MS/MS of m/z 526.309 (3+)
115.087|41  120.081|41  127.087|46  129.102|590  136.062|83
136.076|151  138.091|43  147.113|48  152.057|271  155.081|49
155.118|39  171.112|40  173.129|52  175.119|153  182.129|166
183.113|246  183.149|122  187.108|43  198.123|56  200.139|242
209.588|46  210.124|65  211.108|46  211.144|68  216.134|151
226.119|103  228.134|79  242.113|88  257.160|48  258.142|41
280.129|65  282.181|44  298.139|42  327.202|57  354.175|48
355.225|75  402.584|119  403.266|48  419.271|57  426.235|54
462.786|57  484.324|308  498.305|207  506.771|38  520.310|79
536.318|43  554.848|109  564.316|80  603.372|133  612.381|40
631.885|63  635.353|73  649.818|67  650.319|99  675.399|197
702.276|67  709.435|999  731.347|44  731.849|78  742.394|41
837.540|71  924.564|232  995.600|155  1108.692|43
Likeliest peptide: QVSGPLASKPQPIVR (prob. 0.99)
Modifications: none | Chemical formula: C70H121N21O20 | Precursor neutral mass: 1575.905 Da | Order not shown by the fragments: Q1-V2, P12-V14
Peak labels: 175.119 is y1; 484.324 is y4; 612.381 is y5; 709.435 is y6; 355.225 is y6++; 837.540 is y7; 419.271 is y7++; 924.564 is y8; 462.786 is y8++; 995.600 is y9; 498.305 is y9++; 1108.692 is y10; 554.848 is y10++; 603.372 is y11++; 631.885 is y12++; 675.399 is y13++; 228.134 is b2; 257.160 is y2-NH3; 210.124 is b2-H2O; 211.108 is b2-NH3; 298.139 is b3-NH3; 354.175 is b4-H2O; 564.316 is b6-H2O; 635.353 is b7-H2O; 426.235 is b9-NH3++; 200.139 is a2; 520.310 is precursor-H2O+++; 127.087 is GP-CO internal; 155.081 is GP internal; 183.149 is PL-CO internal; 187.108 is VS internal; 198.123 is PQ-CO internal; 211.144 is PL internal; 216.134 is SK internal; 226.119 is PQ internal; 242.113 is SGP internal; 282.181 is PLA internal

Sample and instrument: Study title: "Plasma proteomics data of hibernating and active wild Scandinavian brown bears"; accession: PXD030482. The sample comes from Ursus arctos arctos. EDTA plasma denatured with deoxycholate, reduced, alkylated, 50K MWCO filtration, permeate trypsin digested, StageTip desalted; nanoLC (C18, 60 min gradient) Q Exactive HF, data-dependent top-20 HCD, positive mode. Experimental condition: material: blood plasma (EDTA); extract: 50K MWCO filter permeate. Proteolysis was carried out with trypsin. Run on Q Exactive HF, fragmented with HCD.